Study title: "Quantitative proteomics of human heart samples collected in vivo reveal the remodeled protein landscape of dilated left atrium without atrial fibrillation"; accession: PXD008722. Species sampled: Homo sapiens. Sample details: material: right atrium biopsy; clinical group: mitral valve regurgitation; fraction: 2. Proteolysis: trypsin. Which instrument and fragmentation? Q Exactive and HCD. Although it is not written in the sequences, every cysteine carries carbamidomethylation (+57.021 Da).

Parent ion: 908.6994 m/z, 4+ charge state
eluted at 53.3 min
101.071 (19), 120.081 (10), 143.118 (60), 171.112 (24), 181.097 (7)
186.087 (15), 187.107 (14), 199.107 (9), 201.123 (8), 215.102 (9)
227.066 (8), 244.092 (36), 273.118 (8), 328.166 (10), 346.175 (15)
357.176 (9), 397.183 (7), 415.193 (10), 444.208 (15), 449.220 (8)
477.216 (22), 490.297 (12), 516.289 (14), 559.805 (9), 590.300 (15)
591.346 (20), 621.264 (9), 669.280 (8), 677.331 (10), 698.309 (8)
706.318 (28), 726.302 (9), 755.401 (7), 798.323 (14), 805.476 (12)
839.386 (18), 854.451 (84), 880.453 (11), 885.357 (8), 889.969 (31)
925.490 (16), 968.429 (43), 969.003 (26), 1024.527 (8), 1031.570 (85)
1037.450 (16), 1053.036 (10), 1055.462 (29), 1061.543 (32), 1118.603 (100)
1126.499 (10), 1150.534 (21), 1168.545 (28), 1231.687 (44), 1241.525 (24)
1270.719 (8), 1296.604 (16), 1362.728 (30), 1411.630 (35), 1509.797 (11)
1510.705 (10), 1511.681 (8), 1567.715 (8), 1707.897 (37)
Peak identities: 101.071 is immonium Q | 120.081 is immonium F | 143.118 is a2 | 171.112 is b2 | 181.097 is internal PT-H2O | 186.087 is internal GQ | 187.107 is internal DV-CO | 199.107 is internal PT | 201.123 is internal IS | 215.102 is internal DV | 244.092 is internal QD | 273.118 is internal GQS | 328.166 is internal PTF-H2O | 346.175 is internal PTF | 357.176 is internal LQD | 444.208 is internal SLQD | 477.216 is internal PTFM | 490.297 is y5 | 516.289 is y10 2+ | 559.805 is y11 2+ | 590.300 is internal PTFMI | 591.346 is y6 | 677.331 is internal PTFMIS | 698.309 is a7 | 706.318 is b13 2+ | 726.302 is b7 | 755.401 is y14 2+ | 839.386 is b8 | 854.451 is y16 2+ | 889.969 is y17 2+ | 925.490 is y18 2+ | 968.429 is b9 | 969.003 is y19 2+ | 1024.527 is y20-NH3 2+ | 1031.570 is y10 | 1037.450 is b10-H2O | 1053.036 is y21-NH3 2+ | 1055.462 is b10 | 1061.543 is y21 2+ | 1118.603 is y11 | 1150.534 is b11-H2O | 1168.545 is b11 | 1231.687 is y12 | 1296.604 is b12 | 1362.728 is y13 | 1411.630 is b13 | 1509.797 is y14 | 1510.705 is b14 | 1567.715 is b15 | 1707.897 is y16
Putative IDs: {"GISEDSHLESLQDVGQSAAPTFMISPE(+14.02)TVTGTGKK": "35%"}
Neutral mass: 3630.768 Da